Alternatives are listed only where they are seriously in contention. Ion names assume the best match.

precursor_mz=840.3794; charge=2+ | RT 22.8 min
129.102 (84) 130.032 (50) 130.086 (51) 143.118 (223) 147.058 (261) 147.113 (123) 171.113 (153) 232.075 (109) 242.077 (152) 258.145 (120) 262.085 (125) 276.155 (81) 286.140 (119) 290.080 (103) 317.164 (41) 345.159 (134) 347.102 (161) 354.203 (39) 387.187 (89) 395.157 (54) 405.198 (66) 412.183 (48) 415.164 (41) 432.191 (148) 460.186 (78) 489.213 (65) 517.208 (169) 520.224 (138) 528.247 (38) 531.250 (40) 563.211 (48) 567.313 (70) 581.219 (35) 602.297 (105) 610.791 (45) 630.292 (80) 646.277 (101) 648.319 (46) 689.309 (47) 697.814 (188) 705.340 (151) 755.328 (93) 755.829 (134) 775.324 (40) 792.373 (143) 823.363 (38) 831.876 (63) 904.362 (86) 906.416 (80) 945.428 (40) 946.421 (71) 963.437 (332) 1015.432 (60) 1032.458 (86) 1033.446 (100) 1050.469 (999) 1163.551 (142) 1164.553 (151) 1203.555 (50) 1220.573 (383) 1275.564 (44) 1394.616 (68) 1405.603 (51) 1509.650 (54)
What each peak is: 147.113 [y1 +K], 276.155 [y2 +E], 405.198 [y3 +E], 520.224 [y4 +D], 648.319 [y5 +K], 705.340 [y6 +G], 792.373 [y7 +S], 906.416 [y8 +N], 963.437 [y9 +G], 1050.469 [y10 +S], 1163.551 [y11 +I], 1220.573 [y12 +G], 610.791 [y12^2], 1394.616 [y13 +C[Propionamide]], 697.814 [y13^2], 1509.650 [y14 +D], 755.328 [y14^2], 171.113 [b2 +GL], 286.140 [b3 +D], 460.186 [b4 +C[Propionamide]], 517.208 [b5 +G], 630.292 [b6 +I], 1275.564 [b13], 129.102 [y1-H2O], 130.086 [y1-NH3], 387.187 [y3-H2O], 945.428 [y9-H2O], 1033.446 [y10-NH3], 1203.555 [y12-NH3], 143.118 [a2], 258.145 [a3], 432.191 [a4], 489.213 [a5], 602.297 [a6], 232.075 [int(C[Propionamide]G)], 262.085 [int(DC[Propionamide]-CO)], 290.080 [int(DC[Propionamide])], 345.159 [int(C[Propionamide]GI)], 347.102 [int(DC[Propionamide]G)], 755.829 [y14^2 13C], 1164.553 [y11 13C]
Possible peptides:
1. GLDC[Propionamide]GISGNSGKDEEK | 90%
PTMs: propionamide on C4 | Chemical formula: C66H110N20O29S | Theoretical neutral mass: 1678.7468 Da | Intensity explained: 79% | Cleavages seen: 14 of 15 | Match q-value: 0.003 | Measured neutral mass: 1678.744 Da

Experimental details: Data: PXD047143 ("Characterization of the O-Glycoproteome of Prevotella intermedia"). This one is from Prevotella intermedia ATCC 25611 = DSM 20706. Experimental condition: strain: ATCC 25611. Protein digestion was performed with trypsin. Recorded on Orbitrap Fusion Lumos.